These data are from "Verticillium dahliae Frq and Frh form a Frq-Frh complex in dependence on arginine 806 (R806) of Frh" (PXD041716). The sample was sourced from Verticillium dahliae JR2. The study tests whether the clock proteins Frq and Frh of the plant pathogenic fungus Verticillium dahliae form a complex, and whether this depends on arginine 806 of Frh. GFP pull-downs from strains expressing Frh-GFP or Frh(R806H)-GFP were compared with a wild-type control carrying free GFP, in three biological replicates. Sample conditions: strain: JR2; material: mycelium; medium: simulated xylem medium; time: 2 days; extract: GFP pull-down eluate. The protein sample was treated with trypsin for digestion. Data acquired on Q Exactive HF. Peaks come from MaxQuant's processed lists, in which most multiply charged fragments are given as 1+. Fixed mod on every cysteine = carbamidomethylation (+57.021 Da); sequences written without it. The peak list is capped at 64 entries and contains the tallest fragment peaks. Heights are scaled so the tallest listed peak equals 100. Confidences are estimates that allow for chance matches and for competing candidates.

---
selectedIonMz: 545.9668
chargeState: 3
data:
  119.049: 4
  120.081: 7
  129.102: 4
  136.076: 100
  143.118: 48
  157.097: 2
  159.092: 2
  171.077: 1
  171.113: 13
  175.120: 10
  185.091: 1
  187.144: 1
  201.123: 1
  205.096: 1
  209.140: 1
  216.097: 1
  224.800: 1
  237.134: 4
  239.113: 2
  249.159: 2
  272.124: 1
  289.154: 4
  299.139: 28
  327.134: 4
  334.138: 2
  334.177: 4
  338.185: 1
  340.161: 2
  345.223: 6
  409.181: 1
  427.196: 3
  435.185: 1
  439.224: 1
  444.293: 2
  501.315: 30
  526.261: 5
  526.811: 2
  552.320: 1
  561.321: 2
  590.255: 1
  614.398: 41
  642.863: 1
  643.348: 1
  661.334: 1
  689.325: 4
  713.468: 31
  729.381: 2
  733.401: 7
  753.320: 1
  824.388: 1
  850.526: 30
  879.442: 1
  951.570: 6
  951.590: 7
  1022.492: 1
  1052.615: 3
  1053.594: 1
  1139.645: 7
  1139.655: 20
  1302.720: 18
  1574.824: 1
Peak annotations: y1 +R 175.120; y3 +GL 345.223; y4 +V 444.293; y5 +G 501.315; y6 +I 614.398; y7 +V 713.468; y8 +H 850.526; y9 +T 951.570; y10 +T 1052.615; y10++ 526.811; y11 +S 1139.655; y12 +Y 1302.720; y13++ +Y 733.401; b2 +GL 171.113; b3 +Y 334.177; b9 1022.492; y11-H2O++ 561.321; y12-H2O++ 642.863; y12-NH3++ 643.348; a2 143.118; int GV-CO 129.102; int GV 157.097; int HV-CO 209.140; int HV 237.134; int TH 239.113; int YY-CO 299.139; int YY 327.134; int THV 338.185; int TTH 340.161; int STTH 427.196; Y immonium 136.076
Candidates:
1. GLYYSTTHVIGVGLR, very high
Matched intensity: 86%
Protein's organism: Verticillium dahliae
Observed mass: 1634.879 Da
Order taken from the database: G1-L2, G13-L14